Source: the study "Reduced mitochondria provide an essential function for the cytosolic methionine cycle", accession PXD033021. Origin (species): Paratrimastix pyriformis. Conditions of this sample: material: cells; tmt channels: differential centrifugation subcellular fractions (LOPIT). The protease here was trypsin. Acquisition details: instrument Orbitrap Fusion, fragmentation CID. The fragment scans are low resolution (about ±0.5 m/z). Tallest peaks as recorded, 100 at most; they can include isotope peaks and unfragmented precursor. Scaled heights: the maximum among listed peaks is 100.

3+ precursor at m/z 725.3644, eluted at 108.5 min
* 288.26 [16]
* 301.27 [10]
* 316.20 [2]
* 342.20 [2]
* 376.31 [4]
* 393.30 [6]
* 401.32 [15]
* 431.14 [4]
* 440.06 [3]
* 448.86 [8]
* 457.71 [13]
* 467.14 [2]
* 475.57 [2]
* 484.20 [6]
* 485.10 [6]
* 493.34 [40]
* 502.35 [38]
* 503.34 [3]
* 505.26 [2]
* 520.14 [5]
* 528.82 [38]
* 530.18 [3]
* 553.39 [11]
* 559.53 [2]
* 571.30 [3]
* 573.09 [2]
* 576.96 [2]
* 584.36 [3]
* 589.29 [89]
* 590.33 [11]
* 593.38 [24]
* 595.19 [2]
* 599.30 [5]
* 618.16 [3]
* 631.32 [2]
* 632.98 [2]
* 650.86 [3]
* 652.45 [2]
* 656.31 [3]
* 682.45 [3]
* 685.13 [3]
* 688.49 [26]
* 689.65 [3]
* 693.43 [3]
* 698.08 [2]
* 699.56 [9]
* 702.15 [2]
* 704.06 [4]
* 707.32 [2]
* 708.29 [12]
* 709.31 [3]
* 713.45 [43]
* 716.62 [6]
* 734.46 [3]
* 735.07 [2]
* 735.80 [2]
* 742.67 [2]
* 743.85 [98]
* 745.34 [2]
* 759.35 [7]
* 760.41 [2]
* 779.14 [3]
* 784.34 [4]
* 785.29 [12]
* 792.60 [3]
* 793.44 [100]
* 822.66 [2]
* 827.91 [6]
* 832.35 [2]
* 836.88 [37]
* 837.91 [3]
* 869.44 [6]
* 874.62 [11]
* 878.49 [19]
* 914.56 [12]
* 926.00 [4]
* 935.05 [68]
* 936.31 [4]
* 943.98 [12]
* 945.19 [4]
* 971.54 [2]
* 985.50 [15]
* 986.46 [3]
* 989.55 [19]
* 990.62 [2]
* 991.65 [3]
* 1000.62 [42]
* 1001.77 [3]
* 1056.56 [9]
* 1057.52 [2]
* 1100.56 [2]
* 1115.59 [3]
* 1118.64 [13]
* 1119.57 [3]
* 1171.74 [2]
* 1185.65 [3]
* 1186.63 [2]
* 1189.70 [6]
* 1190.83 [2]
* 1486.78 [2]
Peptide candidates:
1. [TMT6plex]-APSNGEEAAEDDAVSTLLR [99%]
Calculated monoisotopic mass: 2173.0702 Da | Intensity explained: 80% | Cleavages seen: 16 of 18 | Taxon: Paratrimastix pyriformis | Observed mass: 2173.071 Da | Order not fixed by the main ion series: P2-N4
Identified fragments:
288.26,y2
301.27,b1
401.32,y3
457.71,b7 2+
493.34,b8 2+
502.35,y4
503.34,y4 isotope
528.82,b9 2+
589.29,y5
590.33,y5 isotope
593.38,b10 2+
599.30,b4
650.86,b11 2+
656.31,b5
688.49,y6
689.65,y6 isotope
699.56,b12-H2O 2+
708.29,b12 2+
743.85,b13 2+
784.34,b14-H2O 2+
785.29,b6
793.44,b14 2+
827.91,b15-H2O 2+
836.88,b15 2+
874.62,y8
878.49,b16-H2O 2+
914.56,b7
935.05,b17-H2O 2+
943.98,b17 2+
971.54,y9-H2O
985.50,b8
986.46,b8 isotope
989.55,y9
990.62,y9 isotope
1000.62,b18 2+
1056.56,b9
1057.52,b9 isotope
1100.56,y10-H2O
1118.64,y10
1119.57,y10 isotope
1185.65,b10
1186.63,b10 isotope
1189.70,y11
1190.83,y11 isotope
1486.78,b13